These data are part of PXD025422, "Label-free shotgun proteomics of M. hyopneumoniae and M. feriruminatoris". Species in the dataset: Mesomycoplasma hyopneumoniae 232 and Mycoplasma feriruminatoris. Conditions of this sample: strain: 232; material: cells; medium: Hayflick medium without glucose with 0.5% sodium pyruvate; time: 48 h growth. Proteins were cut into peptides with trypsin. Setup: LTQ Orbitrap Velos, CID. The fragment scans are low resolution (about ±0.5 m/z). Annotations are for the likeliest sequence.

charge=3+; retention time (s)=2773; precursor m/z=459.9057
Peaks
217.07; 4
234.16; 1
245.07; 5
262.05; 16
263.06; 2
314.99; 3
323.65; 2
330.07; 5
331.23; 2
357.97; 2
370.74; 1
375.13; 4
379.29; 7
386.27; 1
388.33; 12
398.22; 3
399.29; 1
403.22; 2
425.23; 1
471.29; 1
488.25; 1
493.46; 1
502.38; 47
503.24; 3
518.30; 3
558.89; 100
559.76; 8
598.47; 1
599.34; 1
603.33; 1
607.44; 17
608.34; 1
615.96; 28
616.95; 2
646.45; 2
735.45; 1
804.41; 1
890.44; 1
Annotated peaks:
m/z 245.07: b2-NH3
m/z 262.05: b2
m/z 375.13: b3
m/z 379.29: y6-H2O^2+
m/z 388.33: y6^2+
m/z 403.22: y3
m/z 502.38: y8^2+
m/z 518.30: y4
m/z 558.89: y9^2+
m/z 603.33: b5
m/z 607.44: b10-H2O^2+ or y10-NH3^2+
m/z 615.96: y10^2+
m/z 890.44: y7
Putative IDs:
  FNIIDEQDQKK | confident
Elemental formula: C60H96N16O21; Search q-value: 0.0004; Protein: DNA 3'-5' helicase (pcrA, Q600N7); Neutral mass: 1376.695 Da; Stretches of unproven order: E6-Q7, Q9-K11